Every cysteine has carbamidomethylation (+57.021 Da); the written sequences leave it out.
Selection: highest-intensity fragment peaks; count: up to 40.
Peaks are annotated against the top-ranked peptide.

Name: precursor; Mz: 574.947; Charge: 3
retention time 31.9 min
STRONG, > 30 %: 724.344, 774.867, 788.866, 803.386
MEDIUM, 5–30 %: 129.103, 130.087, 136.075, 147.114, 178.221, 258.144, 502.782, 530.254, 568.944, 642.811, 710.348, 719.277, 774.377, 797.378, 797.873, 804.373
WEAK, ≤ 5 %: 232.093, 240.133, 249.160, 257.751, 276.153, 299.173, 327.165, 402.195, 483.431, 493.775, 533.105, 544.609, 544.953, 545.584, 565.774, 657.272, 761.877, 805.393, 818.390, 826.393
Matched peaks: 147.114: y(1) +K; 276.153: y(2) +E; 502.782: y(9)^2+; 826.393: y(14)^2+; 719.277: b(6); 530.254: b(9)^2+ +ALR; 565.774: b(10)^2+ +A; 642.811: b(12)^2+ +PG; 724.344: b(13)^2+ +Y; 788.866: b(14)^2+ +E; 129.103: y(1)-H2O; 130.087: y(1)-NH3; 258.144: y(2)-H2O; 493.775: y(9)-H2O^2+; 774.377: y(13)-NH3^2+; 568.944: precursor-H2O^3+; 136.075: immonium Y
Likeliest peptide: ASCERDALRAPGYEK
Probability correct: 99%
PTMs: only the fixed ones; Formula: C71H115N23O25S; Bonds covered: 7 of 14; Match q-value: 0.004; Residues the ladder does not order: S2-D6, A7-R9, P11-G12

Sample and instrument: Enzymatic digestion was performed using trypsin. The peptide ions were fragmented by HCD; the mass spectrometer was Orbitrap Fusion Lumos.